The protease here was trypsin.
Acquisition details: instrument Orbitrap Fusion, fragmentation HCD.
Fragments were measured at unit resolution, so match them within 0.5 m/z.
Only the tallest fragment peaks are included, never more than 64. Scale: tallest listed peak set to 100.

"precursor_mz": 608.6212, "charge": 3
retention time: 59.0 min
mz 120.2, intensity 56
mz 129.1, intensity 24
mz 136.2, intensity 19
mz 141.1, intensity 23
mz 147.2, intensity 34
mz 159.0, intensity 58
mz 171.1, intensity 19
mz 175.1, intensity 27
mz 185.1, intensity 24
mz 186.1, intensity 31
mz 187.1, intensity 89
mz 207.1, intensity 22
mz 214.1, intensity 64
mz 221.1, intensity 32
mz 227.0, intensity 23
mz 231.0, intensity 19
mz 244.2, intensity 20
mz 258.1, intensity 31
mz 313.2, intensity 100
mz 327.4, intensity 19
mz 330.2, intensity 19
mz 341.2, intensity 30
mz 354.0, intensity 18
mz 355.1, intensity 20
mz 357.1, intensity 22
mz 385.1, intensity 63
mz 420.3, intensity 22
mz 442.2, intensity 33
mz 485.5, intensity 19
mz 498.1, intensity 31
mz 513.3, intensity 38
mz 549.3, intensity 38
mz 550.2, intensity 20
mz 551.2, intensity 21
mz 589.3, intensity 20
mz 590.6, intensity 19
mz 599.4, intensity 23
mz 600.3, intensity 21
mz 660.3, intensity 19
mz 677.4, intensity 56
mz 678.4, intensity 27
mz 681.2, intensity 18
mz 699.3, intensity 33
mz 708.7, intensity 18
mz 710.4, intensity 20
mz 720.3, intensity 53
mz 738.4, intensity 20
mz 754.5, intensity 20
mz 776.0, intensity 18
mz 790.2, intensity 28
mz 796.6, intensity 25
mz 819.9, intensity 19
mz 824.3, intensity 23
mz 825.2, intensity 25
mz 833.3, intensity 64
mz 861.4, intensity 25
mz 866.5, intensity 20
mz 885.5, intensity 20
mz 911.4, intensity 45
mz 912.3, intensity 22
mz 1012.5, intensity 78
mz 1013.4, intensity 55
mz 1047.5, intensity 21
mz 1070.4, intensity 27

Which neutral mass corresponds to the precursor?
1822.842 Da, where the mass equals 3 times (m/z − 1.00728).

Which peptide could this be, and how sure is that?
GEAPENTLTSFQEC(cam)LK [0.99]

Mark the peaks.
120.2 [Imm-F], 129.1 [y1-H2O], 147.2 [y1], 159.0 [a2], 187.1 [b2], 258.1 [b3], 355.1 [b4], 420.3 [y3], 549.3 [y4], 660.3 [y5-NH3], 677.4 [y5], 678.4 [y5 isotope], 681.2 [b7-H2O], 699.3 [b7], 819.9 [y14^2+], 824.3 [y6], 911.4 [y7], 912.3 [y7 isotope], 1012.5 [y8], 1013.4 [y8 isotope]

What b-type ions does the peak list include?
b2, b3, b4 and b7.